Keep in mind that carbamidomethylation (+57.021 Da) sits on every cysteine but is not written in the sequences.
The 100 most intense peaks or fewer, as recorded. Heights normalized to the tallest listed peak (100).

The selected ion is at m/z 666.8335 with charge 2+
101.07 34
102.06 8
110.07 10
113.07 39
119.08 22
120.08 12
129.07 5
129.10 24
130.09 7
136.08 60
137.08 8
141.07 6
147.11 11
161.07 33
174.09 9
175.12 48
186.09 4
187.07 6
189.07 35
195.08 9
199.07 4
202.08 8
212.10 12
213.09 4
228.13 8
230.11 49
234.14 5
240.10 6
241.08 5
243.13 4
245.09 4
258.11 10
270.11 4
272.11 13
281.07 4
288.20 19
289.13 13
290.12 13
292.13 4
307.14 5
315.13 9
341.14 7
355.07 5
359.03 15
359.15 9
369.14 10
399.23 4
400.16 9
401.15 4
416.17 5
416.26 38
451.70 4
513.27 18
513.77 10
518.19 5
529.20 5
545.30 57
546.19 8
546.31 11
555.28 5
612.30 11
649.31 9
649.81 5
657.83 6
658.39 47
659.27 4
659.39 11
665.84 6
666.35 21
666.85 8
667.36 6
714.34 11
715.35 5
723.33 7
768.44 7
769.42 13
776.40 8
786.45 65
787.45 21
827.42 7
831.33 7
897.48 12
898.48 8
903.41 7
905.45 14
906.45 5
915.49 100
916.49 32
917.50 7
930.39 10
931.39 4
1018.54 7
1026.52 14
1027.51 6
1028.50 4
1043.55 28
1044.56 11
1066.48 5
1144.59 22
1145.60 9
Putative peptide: GMTQEQLEQIR - 99%
Mods: none | Molecular formula: C54H93N17O20S | Precursor error: +1.6 ppm | From protein: RIB43A-like with coiled-coils protein 2 (RIBC2, Q9H4K1) | Location: 280-290 | Neutral mass: 1331.652 Da
Assignments:
y7+: 915.49
y6+: 786.45
y4+: 545.30
internal TQ: 230.11
y1+: 175.12
y5+: 658.39
y3+: 416.26
b2+: 189.07
imm. Q: 101.07
a2+: 161.07
y7+ 13C: 916.49
y8+: 1043.55
y9+: 1144.59
y6+ 13C: 787.45
y2+: 288.20
y8-H2O++: 513.27
y8-NH3+: 1026.52
y6-NH3+: 769.42
b3-H2O+: 272.11
b3+: 290.12
internal TQ-H2O: 212.10
y7-H2O+: 897.48
y4+ 13C: 546.31
y5+ 13C: 659.39
y8+ 13C: 1044.56
internal QE: 258.11
y8-H2O++ 13C: 513.77
y9+ 13C: 1145.60
b4-H2O+: 400.16
internal TQE: 359.15
imm. E: 102.06
y7-H2O+ 13C: 898.48
y7+ 13C2: 917.50
y6-H2O+: 768.44
internal TQE-H2O: 341.14
internal QE-H2O: 240.10
prec-H2O++: 657.83
b5-H2O+: 529.20
internal LE: 243.13
b4-NH3+: 401.15
y3-NH3+: 399.23

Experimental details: Source species: Homo sapiens. Conditions of this sample: material: ejaculated spermatozoa. The proteins were cleaved with trypsin. Peptides were fragmented with HCD.